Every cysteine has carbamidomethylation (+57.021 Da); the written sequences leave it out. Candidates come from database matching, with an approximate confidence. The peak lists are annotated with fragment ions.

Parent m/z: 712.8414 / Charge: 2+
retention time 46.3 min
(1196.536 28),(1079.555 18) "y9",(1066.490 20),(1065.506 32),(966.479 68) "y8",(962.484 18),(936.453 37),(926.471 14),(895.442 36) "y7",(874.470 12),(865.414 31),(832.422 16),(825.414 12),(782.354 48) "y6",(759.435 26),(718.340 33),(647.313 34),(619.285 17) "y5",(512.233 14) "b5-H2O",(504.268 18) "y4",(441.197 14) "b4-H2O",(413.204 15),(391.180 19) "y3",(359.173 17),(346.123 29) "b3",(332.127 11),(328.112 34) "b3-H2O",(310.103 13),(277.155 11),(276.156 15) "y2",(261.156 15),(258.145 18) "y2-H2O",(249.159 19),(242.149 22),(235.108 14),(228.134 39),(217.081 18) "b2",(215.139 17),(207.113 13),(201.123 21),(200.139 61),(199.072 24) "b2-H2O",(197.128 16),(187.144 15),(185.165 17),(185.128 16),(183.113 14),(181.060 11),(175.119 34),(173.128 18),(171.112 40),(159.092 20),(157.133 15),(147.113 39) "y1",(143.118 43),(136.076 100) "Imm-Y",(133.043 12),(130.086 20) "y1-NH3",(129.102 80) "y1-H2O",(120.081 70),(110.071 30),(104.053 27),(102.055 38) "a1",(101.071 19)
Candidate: ESEIALYDIDEK
Probability: 99%
Close rivals: none in contention
Elemental formula: C62H97N13O25
Calculated mass: 1423.6719 Da
Intensity explained: 39%
Cleavages seen: 10 of 11
Observed mass: 1423.668 Da

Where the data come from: Protease: trypsin.